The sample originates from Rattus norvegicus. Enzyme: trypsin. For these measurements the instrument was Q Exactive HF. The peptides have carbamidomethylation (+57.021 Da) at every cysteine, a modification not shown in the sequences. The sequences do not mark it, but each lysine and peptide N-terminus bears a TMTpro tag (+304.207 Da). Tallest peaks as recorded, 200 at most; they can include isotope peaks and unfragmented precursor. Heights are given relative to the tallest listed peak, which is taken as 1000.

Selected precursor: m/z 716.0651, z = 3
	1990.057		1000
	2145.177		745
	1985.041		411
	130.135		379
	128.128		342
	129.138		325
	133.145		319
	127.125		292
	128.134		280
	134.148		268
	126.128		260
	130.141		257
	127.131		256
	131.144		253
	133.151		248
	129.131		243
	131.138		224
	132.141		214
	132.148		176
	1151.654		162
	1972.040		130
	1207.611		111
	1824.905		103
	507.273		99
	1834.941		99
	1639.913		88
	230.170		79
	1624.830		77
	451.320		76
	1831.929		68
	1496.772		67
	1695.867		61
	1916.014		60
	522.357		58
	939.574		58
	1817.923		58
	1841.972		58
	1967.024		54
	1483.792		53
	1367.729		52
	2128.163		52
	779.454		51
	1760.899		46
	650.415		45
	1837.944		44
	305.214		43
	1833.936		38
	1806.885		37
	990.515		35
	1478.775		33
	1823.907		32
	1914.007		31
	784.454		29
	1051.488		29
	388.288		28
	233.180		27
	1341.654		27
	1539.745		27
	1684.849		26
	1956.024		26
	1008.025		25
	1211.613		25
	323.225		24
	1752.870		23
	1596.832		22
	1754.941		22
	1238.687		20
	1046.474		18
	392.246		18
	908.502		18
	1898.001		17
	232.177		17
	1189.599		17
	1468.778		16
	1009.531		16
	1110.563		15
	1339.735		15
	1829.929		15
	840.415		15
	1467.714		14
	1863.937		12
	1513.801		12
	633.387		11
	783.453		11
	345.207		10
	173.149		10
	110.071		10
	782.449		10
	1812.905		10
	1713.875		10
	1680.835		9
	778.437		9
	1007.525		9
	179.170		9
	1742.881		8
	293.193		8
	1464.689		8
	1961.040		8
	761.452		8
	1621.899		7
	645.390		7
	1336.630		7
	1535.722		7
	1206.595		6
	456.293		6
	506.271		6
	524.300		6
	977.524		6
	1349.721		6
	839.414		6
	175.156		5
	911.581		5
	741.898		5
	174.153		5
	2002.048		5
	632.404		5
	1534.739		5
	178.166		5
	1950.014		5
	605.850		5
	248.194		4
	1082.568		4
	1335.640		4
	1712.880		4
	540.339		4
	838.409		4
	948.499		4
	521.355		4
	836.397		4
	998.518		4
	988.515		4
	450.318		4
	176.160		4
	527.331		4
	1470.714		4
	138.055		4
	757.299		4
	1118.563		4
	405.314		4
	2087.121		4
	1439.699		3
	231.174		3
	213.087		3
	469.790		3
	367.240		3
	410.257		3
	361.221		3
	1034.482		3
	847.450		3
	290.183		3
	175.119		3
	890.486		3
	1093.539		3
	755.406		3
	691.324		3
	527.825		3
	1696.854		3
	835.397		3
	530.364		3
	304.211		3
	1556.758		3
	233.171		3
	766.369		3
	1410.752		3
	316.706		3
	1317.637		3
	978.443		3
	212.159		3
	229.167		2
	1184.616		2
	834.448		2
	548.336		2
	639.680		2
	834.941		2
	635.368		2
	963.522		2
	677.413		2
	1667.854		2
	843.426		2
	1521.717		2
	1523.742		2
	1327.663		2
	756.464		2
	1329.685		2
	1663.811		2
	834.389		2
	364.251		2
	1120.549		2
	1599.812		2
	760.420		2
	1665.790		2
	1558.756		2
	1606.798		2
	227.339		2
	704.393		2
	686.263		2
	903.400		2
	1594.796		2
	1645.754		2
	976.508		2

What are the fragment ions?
[(451.320, "y1 +K"), (522.357, "y2 +A"), (650.415, "y3 +Q"), (779.454, "y4 +E"), (908.502, "y5 +E"), (1110.563, "y7 +DS"), (1207.611, "y8 +P"), (1639.913, "y9 +K"), (1754.941, "y10 +D"), (392.246, "b1 +S"), (507.273, "b2 +D"), (939.574, "b3 +K"), (1151.654, "b5 +PD"), (1238.687, "b6 +S"), (1367.729, "b7 +E"), (1496.772, "b8 +E"), (1624.830, "b9 +Q"), (1695.867, "b10 +A"), (632.404, "y3-18"), (633.387, "y3-17"), (761.452, "y4-18"), (890.486, "y5-18"), (977.524, "y6-18"), (1093.539, "y7-17"), (1189.599, "y8-18"), (1621.899, "y9-18"), (1349.721, "b7-18"), (364.251, "a1"), (911.581, "a3"), (1339.735, "a7"), (1468.778, "a8"), (1596.832, "a9"), (645.390, "internal DKP"), (686.263, "internal PDSEEQ"), (760.420, "internal DKPD"), (305.214, "cleaved tag"), (126.128, "reporter"), (127.125, "reporter"), (127.131, "reporter"), (128.128, "reporter"), (128.134, "reporter"), (129.131, "reporter"), (129.138, "reporter"), (130.135, "reporter"), (130.141, "reporter"), (131.138, "reporter"), (131.144, "reporter"), (132.141, "reporter"), (132.148, "reporter"), (133.145, "reporter"), (133.151, "reporter"), (134.148, "reporter")]

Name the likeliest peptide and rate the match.
SDKPDSEEQAK (confidence 0.99)

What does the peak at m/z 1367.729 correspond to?
The ion b7 gives the peak at m/z 1367.729; it corresponds to the first 7 residues (SDKPDSE), charge 1+.

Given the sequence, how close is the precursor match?
Using the theoretical m/z of 716.0651, one obtains an error of 0.0 ppm.

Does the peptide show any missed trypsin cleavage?
None were missed.

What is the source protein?
Alpha-catulin (Ctnnal1, D4A739), residues 553 to 563.